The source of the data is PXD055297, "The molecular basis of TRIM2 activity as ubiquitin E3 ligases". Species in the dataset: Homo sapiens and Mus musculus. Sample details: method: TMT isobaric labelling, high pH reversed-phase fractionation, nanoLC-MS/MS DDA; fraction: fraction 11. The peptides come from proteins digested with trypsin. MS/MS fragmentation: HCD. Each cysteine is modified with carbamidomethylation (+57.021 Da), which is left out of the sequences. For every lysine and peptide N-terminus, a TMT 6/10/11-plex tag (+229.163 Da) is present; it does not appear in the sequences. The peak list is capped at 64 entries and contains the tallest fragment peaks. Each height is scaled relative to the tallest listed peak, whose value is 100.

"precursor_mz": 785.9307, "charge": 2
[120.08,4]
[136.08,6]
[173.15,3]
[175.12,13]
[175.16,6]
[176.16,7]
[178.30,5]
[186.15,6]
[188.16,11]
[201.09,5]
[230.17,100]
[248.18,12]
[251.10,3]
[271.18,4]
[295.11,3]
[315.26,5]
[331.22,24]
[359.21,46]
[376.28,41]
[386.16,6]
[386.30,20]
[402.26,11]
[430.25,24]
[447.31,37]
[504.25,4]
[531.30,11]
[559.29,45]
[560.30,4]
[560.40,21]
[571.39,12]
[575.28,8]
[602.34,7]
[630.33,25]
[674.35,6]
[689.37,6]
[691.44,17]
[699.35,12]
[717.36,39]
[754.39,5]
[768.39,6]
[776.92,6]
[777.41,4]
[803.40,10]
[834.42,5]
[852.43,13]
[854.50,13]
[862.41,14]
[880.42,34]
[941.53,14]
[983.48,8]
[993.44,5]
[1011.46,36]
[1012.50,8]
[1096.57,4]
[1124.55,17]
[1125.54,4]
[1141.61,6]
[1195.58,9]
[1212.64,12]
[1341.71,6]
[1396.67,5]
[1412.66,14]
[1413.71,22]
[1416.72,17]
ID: EAEASYMLAK
P(correct): 99%
Mods: only the fixed ones | Chemical formula: C64[13C]8H117N13[15N]2O21S | From protein: Protein O-mannosyl-transferase TMTC3 (Tmtc3, Q8BRH0) | Position in protein: 503-512 | Organism: Mus musculus | Neutral mass: 1569.847 Da | Residues whose order the peaks leave open: none
Fragment annotation: Imm-Y (136.08) | internal AE (201.09) | cleaved tag (230.17) | internal SY (251.10) | a1+ (331.22) | b1+ (359.21) | y1+ (376.28) | a2+ (402.26) | b2+ (430.25) | y2+ (447.31) | a3+ (531.30) | b3+ (559.29) | y3+ (560.40) | a4+ (602.34) | b4+ (630.33) | a5+ (689.37) | y4+ (691.44) | b5-H2O+ (699.35) | b5+ (717.36) | parent-H2O++ (776.92) | parent-NH3++ (777.41) | a6+ (852.43) | y5+ (854.50) | b6-H2O+ (862.41) | b6+ (880.42) | y6+ (941.53) | b7+ (1011.46) | b8+ (1124.55) | y8+ (1141.61) | b9+ (1195.58) | y9+ (1212.64)